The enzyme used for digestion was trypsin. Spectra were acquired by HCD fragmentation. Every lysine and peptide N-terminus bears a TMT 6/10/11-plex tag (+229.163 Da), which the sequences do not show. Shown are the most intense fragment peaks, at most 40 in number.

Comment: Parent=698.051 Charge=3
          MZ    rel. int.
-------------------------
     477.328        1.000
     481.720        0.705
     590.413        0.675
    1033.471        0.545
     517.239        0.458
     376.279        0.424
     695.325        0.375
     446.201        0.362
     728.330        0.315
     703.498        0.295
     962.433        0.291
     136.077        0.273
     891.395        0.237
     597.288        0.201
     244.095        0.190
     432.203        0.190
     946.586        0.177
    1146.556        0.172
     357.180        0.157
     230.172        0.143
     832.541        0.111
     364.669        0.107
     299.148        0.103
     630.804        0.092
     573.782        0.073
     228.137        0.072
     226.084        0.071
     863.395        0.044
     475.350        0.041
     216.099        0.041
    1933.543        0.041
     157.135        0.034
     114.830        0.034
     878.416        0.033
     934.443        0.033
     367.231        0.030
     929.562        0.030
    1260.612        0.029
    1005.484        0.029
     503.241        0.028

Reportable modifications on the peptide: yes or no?
No, there is none to report.

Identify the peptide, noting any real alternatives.
#1 HDDMYAAINELITK | 0.99

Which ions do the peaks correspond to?
y1	376.28
y2	477.33
y3	590.41
y4	703.50
y5	832.54
y6	946.59
b1	367.23
b3	597.29
b3^2	299.15
b4	728.33
b4^2	364.67
b5	891.40
b5^2	446.20
b6	962.43
b6^2	481.72
b7	1033.47
b7^2	517.24
b8	1146.56
b8^2	573.78
b9^2	630.80
b10^2	695.33
y6-NH3	929.56
a5	863.40
a6	934.44
internal NE-CO	216.10
internal NE-H2O	226.08
internal IN	228.14
internal NE	244.10
internal INE	357.18
imm(Y)	136.08
intact tag	230.17

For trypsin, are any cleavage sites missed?
None were missed.

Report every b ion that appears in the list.
b1, b3, b4, b5, b6, b7, b8, b9 and b10.

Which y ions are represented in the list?
y1, y2, y3, y4, y5 and y6.